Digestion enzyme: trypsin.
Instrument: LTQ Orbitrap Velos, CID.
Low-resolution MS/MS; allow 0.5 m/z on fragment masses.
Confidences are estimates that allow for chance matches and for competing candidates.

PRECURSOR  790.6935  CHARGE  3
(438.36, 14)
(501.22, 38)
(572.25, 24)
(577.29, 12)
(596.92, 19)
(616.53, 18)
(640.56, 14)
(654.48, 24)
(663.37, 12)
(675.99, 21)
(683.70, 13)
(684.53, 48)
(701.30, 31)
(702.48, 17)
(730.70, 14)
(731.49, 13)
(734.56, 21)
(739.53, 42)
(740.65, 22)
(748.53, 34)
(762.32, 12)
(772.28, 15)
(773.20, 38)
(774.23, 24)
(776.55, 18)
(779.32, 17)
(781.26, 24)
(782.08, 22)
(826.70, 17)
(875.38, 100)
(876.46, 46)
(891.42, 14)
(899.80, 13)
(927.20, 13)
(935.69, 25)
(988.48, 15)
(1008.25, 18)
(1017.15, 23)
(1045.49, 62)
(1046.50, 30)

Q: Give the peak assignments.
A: y3 501.22 | y4 572.25 | y5 701.30 | y6 875.38 | y6 2+ 438.36 | y7 988.48 | y8 1045.49 | y9 2+ 596.92 | y10 2+ 640.56 | y11 2+ 675.99 | b7 762.32 | b8 891.42 | b12 2+ 663.37 | b14 2+ 748.53 | b16 2+ 899.80 | b17 2+ 935.69 | b18 2+ 1017.15 | b12-H2O 2+ 654.48 | y5 iso1 702.48 | y6 iso1 876.46 | y8 iso1 1046.50

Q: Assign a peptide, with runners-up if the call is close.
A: FKDAATQEEASFGIC(pam)EAYYR
How sure: confident, 99%
Alternative assignments: n/a